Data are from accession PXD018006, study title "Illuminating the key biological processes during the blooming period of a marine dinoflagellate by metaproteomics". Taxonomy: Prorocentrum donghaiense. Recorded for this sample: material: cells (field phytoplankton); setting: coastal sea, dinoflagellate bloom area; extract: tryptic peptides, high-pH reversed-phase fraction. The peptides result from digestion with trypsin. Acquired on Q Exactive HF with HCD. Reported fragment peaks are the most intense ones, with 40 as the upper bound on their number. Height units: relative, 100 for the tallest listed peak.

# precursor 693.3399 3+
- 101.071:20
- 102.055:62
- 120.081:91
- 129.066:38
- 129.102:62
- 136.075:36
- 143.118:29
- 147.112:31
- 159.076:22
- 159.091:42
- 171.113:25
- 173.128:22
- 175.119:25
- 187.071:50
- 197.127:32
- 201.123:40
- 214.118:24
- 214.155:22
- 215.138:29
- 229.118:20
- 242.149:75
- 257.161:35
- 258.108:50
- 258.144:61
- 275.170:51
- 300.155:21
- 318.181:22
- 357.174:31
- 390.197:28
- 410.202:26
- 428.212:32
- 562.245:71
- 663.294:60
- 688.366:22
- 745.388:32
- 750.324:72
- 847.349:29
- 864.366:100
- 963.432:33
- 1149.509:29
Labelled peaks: y(1) = 147.112; y(2) = 275.170; y(3) = 390.197; y(5) = 562.245; y(6) = 663.294; y(7) = 750.324; y(8) = 864.366; y(9) = 963.432; y(11) = 1149.509; b(2) = 129.066; b(3) = 242.149; b(5) = 428.212; b(7) = 688.366; b(8) = 745.388; y(1)-H2O = 129.102; y(2)-H2O = 257.161; y(2)-NH3 = 258.144; b(5)-H2O = 410.202; a(2) = 101.071; a(3) = 214.155; int GI-CO = 143.118; int TG = 159.076; int GI = 171.113; int AN(+0.98) = 187.071; int N(+0.98)L-CO = 201.123; int VN = 214.118; int N(+0.98)L = 229.118; int AGE = 258.108; int IAN(+0.98) = 300.155; int LFG = 318.181; int GIAN(+0.98) = 357.174; Imm-E = 102.055; Imm-F = 120.081
Possible identities:
- AGIAN(+0.98)LFGLAGEVNSTGDDQK	secure
Modifications: deamidation on N5
Calculated monoisotopic mass: 2076.9964 Da
Share of listed intensity explained: 87%
Cleavages seen: 14 of 20
Protein match: Fructose-1,6-bisphosphatase, cytosolic (PCOR1329_LOCUS28817, A0ABN9SFS9)
Precursor neutral mass: 2076.998 Da
Residues whose order the peaks leave open: A1-G2, A4-N5, L6-F7, L9-A10, G11-E12, G17-D18